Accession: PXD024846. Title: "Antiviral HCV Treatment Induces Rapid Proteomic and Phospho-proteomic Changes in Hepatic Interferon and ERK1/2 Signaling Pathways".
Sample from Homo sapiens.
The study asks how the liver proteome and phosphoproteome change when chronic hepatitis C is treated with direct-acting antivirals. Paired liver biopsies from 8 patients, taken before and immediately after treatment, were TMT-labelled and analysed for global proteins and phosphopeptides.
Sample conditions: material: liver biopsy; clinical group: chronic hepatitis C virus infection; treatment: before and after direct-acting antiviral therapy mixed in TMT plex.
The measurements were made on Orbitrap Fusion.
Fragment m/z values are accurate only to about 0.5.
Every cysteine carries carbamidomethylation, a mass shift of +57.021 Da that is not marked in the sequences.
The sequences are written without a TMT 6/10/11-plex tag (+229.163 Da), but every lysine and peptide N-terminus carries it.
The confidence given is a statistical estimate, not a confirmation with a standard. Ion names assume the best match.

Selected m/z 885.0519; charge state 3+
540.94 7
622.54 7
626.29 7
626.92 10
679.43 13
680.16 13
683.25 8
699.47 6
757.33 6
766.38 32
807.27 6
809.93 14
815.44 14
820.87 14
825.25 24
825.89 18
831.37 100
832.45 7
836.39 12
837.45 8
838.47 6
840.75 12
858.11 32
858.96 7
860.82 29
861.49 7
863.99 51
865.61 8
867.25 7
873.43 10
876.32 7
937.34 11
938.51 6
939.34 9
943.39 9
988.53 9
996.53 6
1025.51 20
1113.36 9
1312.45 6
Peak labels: nothing assigned
Peptide: not identified